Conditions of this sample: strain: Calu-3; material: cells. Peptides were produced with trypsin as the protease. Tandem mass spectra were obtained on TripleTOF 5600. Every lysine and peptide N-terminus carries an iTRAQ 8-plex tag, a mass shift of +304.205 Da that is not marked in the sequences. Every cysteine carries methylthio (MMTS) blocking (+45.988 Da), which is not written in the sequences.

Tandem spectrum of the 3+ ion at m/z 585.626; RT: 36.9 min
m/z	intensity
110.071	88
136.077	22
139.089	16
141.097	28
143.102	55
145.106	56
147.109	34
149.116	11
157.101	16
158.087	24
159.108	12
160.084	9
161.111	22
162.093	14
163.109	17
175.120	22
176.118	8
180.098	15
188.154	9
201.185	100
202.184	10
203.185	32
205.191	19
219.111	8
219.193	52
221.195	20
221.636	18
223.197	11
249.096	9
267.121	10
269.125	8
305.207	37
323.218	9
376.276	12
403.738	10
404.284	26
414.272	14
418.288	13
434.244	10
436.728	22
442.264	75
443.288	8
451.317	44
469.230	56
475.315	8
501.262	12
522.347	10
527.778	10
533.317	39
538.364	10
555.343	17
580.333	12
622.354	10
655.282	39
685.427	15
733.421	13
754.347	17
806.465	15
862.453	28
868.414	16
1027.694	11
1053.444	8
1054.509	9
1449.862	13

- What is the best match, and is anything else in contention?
  HIM(ox)GQNVADYMR (99%)

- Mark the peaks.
  110.07 [H immonium], 136.08 [Y immonium], 175.12 [y1], 221.64 [b1++], 414.27 [a1], 442.26 [b1], 469.23 [y3], 501.26 [b6++], 655.28 [y5], 754.35 [y6], 868.41 [y7]

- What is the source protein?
  Large ribosomal subunit protein uL18 (RPL5, P46777), residues 198 to 209.

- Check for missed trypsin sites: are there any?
  Zero missed sites.

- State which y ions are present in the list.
  y1, y3, y5, y6 and y7.